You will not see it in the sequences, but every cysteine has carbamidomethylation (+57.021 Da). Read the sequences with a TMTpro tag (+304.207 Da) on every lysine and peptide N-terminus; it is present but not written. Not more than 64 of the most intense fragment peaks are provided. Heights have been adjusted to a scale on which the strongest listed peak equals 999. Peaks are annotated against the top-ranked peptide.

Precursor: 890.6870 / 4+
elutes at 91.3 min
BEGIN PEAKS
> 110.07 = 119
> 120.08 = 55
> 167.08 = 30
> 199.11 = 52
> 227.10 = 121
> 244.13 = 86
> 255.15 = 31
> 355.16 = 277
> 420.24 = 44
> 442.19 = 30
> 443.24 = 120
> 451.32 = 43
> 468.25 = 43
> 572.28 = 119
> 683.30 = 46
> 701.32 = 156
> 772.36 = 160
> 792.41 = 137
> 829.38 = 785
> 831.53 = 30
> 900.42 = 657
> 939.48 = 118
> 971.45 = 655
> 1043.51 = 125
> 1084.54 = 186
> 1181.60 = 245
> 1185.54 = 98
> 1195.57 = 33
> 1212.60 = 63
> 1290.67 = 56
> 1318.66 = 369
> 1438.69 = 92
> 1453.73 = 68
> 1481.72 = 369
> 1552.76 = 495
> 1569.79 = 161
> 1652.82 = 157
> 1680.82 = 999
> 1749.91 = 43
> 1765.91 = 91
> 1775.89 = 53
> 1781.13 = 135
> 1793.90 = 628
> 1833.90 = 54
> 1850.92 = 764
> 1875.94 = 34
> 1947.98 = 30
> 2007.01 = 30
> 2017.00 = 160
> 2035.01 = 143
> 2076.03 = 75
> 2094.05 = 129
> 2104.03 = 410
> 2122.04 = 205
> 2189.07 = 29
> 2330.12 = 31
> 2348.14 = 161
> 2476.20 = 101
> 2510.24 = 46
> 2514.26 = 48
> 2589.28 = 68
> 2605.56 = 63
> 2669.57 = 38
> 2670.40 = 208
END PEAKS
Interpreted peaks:
mz,ion
443.24,y_5
572.28,y_6
701.32,y_7
772.36,y_8
829.38,y_9
900.42,y_10
971.45,y_11
1084.54,y_12
1212.60,y_13
1438.69,y_15
420.24,b_1
792.41,b_5
939.48,b_6
1181.60,b_8
1318.66,b_9
1481.72,b_10
1552.76,b_11
1680.82,b_12
1793.90,b_13
1850.92,b_14
1947.98,b_15
2035.01,b_16
2122.04,b_17
2348.14,b_19
2476.20,b_20
2589.28,b_21
255.15,y_2-NH3
1195.57,y_13-NH3
1775.89,b_13-H2O
1833.90,b_14-NH3
2017.00,b_16-H2O
2104.03,b_17-H2O
2330.12,b_19-H2O
1290.67,a_9
1453.73,a_10
1652.82,a_12
1765.91,a_13
2007.01,a_16
2094.05,a_17
199.11,int. PE-CO
227.10,int. PE
355.16,int. PEQ
442.19,int. SPEQ
468.25,int. PEQL
110.07,imm. H
120.08,imm. F
Peptide candidates:
#1 DSLGDFIEHYAQLGPSSPEQLAAGAEEGGGPR	99%
Elemental formula: C148[13C]7H236N40[15N]2O54
Theoretical neutral mass: 3558.7188 Da
Explained intensity: 88%
Cleavages seen: 22 of 31
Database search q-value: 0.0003
Measured neutral mass: 3558.719 Da
Residues the ladder does not order: S2-D5, I7-E8, P18-E19, G28-R32

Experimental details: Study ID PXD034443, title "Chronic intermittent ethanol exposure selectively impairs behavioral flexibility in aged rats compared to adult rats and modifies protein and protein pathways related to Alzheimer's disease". Species sampled: Rattus norvegicus. Sample conditions: material: hippocampus; time: young adult (8 weeks old at start); tmt mix: ethanol gavage and water gavage rats; fraction: 20. The peptides come from proteins digested with trypsin. The data come from Q Exactive HF.